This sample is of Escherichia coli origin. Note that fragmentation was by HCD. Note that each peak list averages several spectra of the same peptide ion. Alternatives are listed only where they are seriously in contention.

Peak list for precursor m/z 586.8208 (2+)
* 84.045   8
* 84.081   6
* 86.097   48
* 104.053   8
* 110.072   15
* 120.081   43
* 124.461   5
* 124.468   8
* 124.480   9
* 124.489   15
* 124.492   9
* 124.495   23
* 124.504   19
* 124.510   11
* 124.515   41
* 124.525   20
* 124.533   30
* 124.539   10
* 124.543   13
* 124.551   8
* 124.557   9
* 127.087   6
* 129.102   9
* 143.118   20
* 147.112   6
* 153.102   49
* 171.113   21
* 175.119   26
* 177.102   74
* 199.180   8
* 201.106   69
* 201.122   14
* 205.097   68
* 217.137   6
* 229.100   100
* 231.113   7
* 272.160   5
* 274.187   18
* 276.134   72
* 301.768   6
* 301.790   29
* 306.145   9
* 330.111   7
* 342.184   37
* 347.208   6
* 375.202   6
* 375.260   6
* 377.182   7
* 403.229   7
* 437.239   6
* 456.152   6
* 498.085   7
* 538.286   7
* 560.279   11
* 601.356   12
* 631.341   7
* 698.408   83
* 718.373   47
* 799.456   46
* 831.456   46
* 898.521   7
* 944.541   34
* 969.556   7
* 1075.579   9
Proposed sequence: PMIISVEEVR, probability 0.99
Modifications: none; Calculated monoisotopic mass: 1171.6271 Da; Bonds covered: 8 of 9; Protein match: Phosphoenolpyruvate-protein phosphotransferase (ptsI, P08839); Location: 391-400; Species: Escherichia coli; Stretches of unproven order: V6-E7
Peak assignments: y1 (175.12); y2 (274.19); y3 (403.23); y5 (631.34); y6 (718.37); y7 (831.46); y8 (944.54); y9 (1075.58); b2 (229.10); b3 (342.18); a2 (201.11); imm E-H2O (84.05); imm L/I (86.10); imm M (104.05)